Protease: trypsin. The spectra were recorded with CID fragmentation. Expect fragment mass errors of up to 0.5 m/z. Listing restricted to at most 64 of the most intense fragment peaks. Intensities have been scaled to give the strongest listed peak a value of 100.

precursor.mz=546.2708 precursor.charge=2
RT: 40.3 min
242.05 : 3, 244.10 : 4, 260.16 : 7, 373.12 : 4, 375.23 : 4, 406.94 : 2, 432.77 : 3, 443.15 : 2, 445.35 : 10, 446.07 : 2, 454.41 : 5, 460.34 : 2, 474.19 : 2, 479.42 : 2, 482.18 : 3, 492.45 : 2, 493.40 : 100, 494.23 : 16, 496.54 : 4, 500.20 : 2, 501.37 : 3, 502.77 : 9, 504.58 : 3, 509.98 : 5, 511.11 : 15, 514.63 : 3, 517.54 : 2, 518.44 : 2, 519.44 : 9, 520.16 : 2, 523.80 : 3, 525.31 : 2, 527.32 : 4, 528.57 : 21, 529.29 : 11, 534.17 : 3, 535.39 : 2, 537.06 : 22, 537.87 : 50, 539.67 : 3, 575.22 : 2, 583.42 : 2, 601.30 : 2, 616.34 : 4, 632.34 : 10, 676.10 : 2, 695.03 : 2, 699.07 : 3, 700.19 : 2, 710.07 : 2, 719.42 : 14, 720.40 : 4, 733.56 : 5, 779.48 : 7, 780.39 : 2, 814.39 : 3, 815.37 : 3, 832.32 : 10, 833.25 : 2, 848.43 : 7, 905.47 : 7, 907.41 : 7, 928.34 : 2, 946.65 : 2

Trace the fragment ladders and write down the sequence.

Neutral precursor mass: 1090.527 Da, from m/z 546.2708 at charge 2+.

Here is the y series, read from the C-terminus and starting from water plus a proton (19.018):
y2 260.16: +241.14 = a gap consistent with K/Q + L/I
y3 375.23: +115.07 = D
y4 474.19: +98.96 = V
y6 632.34: +158.15 = a gap consistent with A + S, or G + T
y7 719.42: +87.08 = S
y8 848.43: +129.01 = E
y9 905.47: +57.04 = G
How far from the last y ion to MH+? 186.06 = W

From the N-terminus, the b series, with one proton (1.007) as its origin:
b2 244.10: +243.09 = a gap consistent with D + K/Q, or E + N, or G + W, or R + S
b3 373.12: +129.02 = E
b 832.32: +459.20 = a gap that this step does not resolve
Remaining mass between the last b ion and MH+ - H2O: 241.20 = a gap consistent with K/Q + L/I

Sequence with mass gaps: WGES[158.15]VD[241.14].

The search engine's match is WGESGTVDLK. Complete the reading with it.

Gap 158.15 -> GT (158.069)
Gap 241.14 -> LK (241.179)
Whole peptide: calculated 1090.529 Da, measured 1090.527.

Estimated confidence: very strong
Ions assigned:
m/z 260.16: y2
m/z 375.23: y3
m/z 474.19: y4
m/z 632.34: y6
m/z 719.42: y7
m/z 848.43: y8
m/z 905.47: y9
m/z 244.10: b2
m/z 373.12: b3
m/z 832.32: b8
m/z 814.39: b8-H2O
m/z 537.06: precursor-H2O++
m/z 720.40: y7 isotope
m/z 833.25: b8 isotope